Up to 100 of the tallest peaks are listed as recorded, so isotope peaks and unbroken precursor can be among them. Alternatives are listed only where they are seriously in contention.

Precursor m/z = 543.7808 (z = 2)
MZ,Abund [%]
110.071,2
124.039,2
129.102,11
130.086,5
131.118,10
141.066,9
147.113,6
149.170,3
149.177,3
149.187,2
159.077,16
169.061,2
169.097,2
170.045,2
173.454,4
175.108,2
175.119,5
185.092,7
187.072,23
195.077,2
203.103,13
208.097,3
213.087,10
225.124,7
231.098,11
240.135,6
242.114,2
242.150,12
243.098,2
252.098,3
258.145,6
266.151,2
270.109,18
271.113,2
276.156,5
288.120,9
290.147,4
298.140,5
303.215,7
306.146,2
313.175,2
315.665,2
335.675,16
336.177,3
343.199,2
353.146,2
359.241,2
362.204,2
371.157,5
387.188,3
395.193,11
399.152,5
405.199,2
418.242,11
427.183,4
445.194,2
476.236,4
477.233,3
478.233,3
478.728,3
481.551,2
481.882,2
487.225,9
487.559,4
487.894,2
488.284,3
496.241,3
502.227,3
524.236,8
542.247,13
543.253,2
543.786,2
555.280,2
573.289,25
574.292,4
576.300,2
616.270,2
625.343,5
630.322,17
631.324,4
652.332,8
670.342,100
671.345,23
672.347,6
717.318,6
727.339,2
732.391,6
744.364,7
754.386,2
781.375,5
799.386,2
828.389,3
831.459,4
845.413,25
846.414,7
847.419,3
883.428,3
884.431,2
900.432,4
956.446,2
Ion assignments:
y1 +K	147.113
y2 +R	303.215
y3 +D	418.242
y5 +PD	630.322
y5(2+)	315.665
y6 +N	744.364
y7 +T	845.413
b2 +LQ	242.150
b3 +T	343.199
y1-H2O	129.102
y1-NH3	130.086
y6-NH3	727.339
y7-NH3	828.389
y8-NH3	956.446
y8-H2O(2+)	478.233
y8-NH3(2+)	478.728
b2-NH3	225.124
p(2+)	543.786
y5 M+1	631.324
y7 M+1	846.414
y7 M+2	847.419
Potential peptides:
1. LQTNPDDRK (confidence 99%)
Modifications: none | Share of listed intensity explained: 21% | Bond coverage: 6 of 8 | From protein: Autotransporter beta-domain protein (HMPREF0397_1283, D5RDJ8) | Specificity: one end was not made by the enzyme | Stretches of unproven order: L1-Q2, P5-D6

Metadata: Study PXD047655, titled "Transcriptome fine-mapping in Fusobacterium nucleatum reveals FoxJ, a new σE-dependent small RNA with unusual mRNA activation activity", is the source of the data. Sample origin: Fusobacterium nucleatum subsp. nucleatum ATCC 23726. Experimental condition: strain: ATCC 23726; material: cells; genome: NZ_CP028109.1. The proteins had been digested by trypsin. Data were collected with HCD fragmentation on Orbitrap Fusion.